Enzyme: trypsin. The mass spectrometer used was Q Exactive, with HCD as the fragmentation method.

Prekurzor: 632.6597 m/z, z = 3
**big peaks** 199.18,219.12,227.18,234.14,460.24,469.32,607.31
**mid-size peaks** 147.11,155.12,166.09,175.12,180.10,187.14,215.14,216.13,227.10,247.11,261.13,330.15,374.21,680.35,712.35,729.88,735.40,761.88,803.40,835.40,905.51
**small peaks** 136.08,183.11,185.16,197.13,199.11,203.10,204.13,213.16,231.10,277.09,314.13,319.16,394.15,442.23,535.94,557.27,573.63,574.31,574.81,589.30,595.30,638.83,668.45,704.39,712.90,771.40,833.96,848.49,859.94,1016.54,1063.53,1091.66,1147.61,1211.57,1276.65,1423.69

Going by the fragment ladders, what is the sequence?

Precursor neutral mass is 1894.957 Da (m/z 632.6597, charge state 3+).

y series from the C-terminal end, starting value H2O + H+ (19.018):
y1 147.11: +128.09 = K
y2 234.14: +87.03 = S
y4 460.24: +226.10 = perhaps E + P (order unknown)
y5 607.31: +147.07 = F
y6 735.40: +128.09 = K
y7 848.49: +113.09 = L/I
y8 905.51: +57.02 = G
y10 1147.61: +242.10 = perhaps N + Q (order unknown)
y11 1276.65: +129.04 = E
y12 1423.69: +147.04 = M(+15.99)
MH+ minus the last y ion: 472.27 = a gap, not read here

b series, N-terminal residue first, counted from a proton (1.007):
b2 227.18: +226.17 = perhaps L/I + L/I
b3 374.21: +147.03 = M(+15.99)

Across the two ladders, b 374.21 to the complement of y 1423.69: 99.07 = V

What the steps support is [226.17]M[Oxidation]VM[Oxidation]E[242.10]GLKF[226.10]SK; they leave the rest open. Mass does not tell L from I, so L stands for either.

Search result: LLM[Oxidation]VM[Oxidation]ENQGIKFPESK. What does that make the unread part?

LL accounts for the 226.17 gap (calc. 226.168).
NQ accounts for the 242.10 gap (calc. 242.102).
PE accounts for the 226.10 gap (calc. 226.095).
Whole peptide: calculated 1894.953 Da, measured 1894.957.

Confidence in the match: near certain, 99%
Ion assignments: 147.11 -> y1+, 234.14 -> y2+, 460.24 -> y4+, 607.31 -> y5+, 735.40 -> y6+, 848.49 -> y7+, 905.51 -> y8+, 1147.61 -> y10+, 574.31 -> y10++, 1276.65 -> y11+, 638.83 -> y11++, 1423.69 -> y12+, 712.35 -> y12++, 761.88 -> y13++, 835.40 -> y14++, 557.27 -> y14+++, 227.18 -> b2+, 374.21 -> b3+, 216.13 -> y2-H2O+, 442.23 -> y4-H2O+, 589.30 -> y5-H2O+, 1016.54 -> y9-NH3+, 680.35 -> y12-CH4SO++, 729.88 -> y13-CH4SO++, 803.40 -> y14-CH4SO++, 199.18 -> a2+, 199.11 -> int. PE-CO, 219.12 -> int. M[Oxidation]V-CO, 227.10 -> int. PE, 247.11 -> int. M[Oxidation]V, 261.13 -> int. LM[Oxidation], 277.09 -> int. M[Oxidation]E, 314.13 -> int. PES, 394.15 -> int. M[Oxidation]VM[Oxidation], 574.81 -> y10++ isotope